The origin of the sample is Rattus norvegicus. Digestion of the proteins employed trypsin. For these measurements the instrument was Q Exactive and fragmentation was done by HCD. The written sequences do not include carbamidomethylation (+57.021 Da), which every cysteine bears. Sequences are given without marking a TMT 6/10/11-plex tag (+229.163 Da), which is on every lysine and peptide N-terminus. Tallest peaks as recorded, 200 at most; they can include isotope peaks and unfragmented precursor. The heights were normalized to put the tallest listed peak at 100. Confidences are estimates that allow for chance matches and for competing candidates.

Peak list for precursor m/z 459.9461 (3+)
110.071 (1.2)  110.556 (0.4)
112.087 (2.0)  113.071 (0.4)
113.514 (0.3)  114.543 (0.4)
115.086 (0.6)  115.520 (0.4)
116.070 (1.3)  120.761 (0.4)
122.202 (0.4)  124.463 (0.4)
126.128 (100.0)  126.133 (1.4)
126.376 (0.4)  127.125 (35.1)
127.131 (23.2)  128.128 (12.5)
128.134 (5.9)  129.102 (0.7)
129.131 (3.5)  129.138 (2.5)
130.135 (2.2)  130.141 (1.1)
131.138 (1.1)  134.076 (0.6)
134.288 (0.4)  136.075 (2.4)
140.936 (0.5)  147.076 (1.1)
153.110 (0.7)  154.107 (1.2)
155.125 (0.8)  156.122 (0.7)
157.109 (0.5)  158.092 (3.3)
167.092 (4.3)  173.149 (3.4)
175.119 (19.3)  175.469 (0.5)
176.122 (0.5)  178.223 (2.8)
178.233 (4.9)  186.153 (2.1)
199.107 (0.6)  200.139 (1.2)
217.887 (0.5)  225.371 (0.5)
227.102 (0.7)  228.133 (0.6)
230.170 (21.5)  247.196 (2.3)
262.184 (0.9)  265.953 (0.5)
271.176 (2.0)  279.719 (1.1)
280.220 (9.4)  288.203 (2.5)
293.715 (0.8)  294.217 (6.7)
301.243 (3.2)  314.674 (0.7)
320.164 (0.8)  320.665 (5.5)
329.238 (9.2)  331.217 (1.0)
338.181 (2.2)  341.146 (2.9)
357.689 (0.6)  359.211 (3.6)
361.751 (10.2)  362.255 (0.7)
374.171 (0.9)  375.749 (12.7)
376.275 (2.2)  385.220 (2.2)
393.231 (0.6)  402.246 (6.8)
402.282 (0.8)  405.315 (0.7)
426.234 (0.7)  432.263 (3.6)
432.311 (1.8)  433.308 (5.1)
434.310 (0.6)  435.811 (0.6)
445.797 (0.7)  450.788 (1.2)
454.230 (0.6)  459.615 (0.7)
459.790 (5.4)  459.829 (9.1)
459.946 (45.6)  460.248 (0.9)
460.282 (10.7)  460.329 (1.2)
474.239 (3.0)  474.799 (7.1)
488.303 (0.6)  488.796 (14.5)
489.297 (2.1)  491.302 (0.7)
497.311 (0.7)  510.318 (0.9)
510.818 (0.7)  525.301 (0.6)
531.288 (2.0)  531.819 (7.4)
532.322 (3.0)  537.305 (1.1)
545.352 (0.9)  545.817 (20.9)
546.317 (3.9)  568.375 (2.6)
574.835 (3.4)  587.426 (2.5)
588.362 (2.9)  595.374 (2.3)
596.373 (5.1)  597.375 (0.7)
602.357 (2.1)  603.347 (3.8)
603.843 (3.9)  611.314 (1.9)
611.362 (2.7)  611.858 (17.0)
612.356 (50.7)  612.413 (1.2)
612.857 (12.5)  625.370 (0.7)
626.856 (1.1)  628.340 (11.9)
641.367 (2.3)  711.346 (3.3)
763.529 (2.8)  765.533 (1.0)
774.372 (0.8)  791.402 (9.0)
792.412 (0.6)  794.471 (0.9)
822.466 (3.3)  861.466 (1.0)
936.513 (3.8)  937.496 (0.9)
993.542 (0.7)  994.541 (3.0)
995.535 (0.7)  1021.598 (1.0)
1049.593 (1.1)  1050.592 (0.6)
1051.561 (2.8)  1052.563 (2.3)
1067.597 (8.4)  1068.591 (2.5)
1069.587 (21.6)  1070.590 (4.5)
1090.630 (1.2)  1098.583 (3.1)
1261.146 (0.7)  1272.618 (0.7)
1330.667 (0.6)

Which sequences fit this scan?
KYPENIR
Match confidence: 0.99

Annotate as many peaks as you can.
ion	m/z
reporter ion	126.128
precursor+++	459.946
reporter ion	127.125
reporter ion	127.131
tag ion	230.170
b5++	545.817
y1+	175.119
b4++	488.796
b2++	375.749
reporter ion	128.128
y5+	628.340
precursor+++ isotope	460.282
y6+	791.402
y3+	402.246
b1++	294.217
reporter ion	128.134
b5++ isotope	546.317
reporter ion	129.131
y1-NH3+	158.092
internal-PEN	341.146
b1+	587.426
reporter ion	129.138
y2+	288.203
immonium Y	136.075
y3-NH3+	385.220
reporter ion	130.135
b4++ isotope	489.297
b6++	602.357
y4+	531.288
y2-NH3+	271.176
immonium R-NH3	112.087
y5-NH3+	611.314
reporter ion	126.133
b5+	1090.630
reporter ion	130.141
b5-NH3++	537.305
reporter ion	131.138
y6-NH3+	774.372
y5++	314.674
y6+ isotope	792.412
internal-PENI	454.230
y1+ isotope	176.122
y1-H2O+	157.109